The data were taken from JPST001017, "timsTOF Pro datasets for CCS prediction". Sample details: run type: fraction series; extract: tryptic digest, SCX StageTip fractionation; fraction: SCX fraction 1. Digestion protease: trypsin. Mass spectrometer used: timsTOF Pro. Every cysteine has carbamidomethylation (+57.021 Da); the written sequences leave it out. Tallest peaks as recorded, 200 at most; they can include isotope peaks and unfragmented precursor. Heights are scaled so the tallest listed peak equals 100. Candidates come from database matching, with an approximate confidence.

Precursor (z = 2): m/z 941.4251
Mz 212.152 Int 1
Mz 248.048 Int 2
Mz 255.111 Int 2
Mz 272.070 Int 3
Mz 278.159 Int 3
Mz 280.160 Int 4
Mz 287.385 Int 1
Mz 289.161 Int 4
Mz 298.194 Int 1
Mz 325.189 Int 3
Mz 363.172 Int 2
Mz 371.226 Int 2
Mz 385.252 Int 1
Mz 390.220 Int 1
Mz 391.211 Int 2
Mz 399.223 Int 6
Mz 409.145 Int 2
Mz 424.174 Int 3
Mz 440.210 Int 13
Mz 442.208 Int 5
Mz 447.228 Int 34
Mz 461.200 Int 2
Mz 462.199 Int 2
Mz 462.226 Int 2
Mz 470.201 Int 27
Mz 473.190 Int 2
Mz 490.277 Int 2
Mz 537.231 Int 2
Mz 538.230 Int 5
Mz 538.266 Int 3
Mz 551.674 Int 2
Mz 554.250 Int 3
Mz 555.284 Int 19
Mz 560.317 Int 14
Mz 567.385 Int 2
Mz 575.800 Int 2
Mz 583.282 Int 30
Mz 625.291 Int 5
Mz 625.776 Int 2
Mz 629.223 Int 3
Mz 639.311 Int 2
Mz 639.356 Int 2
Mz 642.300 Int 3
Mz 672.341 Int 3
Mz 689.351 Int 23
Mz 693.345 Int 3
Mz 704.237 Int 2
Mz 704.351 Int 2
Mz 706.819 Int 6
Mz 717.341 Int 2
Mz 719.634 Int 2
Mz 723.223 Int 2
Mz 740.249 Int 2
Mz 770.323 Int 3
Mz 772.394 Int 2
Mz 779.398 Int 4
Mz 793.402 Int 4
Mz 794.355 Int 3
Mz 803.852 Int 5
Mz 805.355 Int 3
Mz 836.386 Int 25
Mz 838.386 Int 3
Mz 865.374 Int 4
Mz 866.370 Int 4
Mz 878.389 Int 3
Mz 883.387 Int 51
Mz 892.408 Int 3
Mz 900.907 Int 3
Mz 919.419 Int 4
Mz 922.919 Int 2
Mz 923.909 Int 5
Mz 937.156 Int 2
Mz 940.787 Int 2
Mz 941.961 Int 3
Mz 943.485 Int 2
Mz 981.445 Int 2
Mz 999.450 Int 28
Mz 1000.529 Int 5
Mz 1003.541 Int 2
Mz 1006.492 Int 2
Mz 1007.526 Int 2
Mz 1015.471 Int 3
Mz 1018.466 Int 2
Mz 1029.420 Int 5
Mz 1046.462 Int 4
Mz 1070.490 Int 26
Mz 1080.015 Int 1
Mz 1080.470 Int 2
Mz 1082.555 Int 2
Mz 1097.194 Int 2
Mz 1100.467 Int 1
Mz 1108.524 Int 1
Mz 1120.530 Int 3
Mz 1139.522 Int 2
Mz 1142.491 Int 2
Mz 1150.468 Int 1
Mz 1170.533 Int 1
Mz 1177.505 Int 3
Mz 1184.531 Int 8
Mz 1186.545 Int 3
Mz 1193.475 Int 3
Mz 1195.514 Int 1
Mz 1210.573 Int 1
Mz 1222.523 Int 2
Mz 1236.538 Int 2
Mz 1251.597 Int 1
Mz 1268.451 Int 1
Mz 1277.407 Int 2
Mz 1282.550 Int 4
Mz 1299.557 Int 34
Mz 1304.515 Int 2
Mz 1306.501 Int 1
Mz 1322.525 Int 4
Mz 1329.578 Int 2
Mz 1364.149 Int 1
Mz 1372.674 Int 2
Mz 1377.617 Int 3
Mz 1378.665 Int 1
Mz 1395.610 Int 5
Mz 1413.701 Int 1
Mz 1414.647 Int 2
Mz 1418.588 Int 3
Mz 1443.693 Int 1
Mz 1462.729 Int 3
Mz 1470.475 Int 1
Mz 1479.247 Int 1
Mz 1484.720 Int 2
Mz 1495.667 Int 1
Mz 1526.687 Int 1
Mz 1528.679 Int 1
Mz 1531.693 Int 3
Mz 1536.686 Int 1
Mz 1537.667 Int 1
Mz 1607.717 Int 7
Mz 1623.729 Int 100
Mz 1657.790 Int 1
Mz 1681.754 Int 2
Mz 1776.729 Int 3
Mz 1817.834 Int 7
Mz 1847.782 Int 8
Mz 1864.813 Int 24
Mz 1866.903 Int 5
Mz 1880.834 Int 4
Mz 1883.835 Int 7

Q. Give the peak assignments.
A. {"289.161": "y2", "447.228": "y4", "560.317": "y5", "689.351": "y6", "836.386": "y7", "999.450": "y8", "1070.490": "y9", "1184.531": "y10", "1299.557": "y11", "706.819": "y12(2+)", "1526.687": "y13", "1623.729": "y14", "470.201": "b4", "583.282": "b5", "883.387": "b8", "1046.462": "b9", "1193.475": "b10", "1322.525": "b11", "772.394": "y7-CH4SO", "981.445": "y8-H2O", "1006.492": "y9-CH4SO", "1120.530": "y10-CH4SO", "1395.610": "y12-NH3", "803.852": "y14-NH3(2+)", "865.374": "b8-H2O", "866.370": "b8-NH3", "1029.420": "b9-NH3", "1304.515": "b11-H2O", "1418.588": "b12-NH3", "442.208": "a4", "440.210": "internal PNID", "554.250": "internal PNIDN", "625.291": "internal PNIDNA"}

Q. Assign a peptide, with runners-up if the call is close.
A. (pyro)-QFPNIDNAYM(ox)ELGTNR
Confidence: secure, 99%

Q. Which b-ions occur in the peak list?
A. b4, b5, b8, b9, b10 and b11.

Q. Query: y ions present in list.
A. y2, y4, y5, y6, y7, y8, y9, y10, y11, y12, y13 and y14.

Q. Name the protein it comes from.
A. Glutamine-binding periplasmic protein (glnH, P0AEQ5), residues 157 to 172.

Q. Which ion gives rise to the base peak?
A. Ion: y14. m/z: 1623.729. Corresponds to the last 14 residues (PNIDNAYMELGTNR), charge 1+.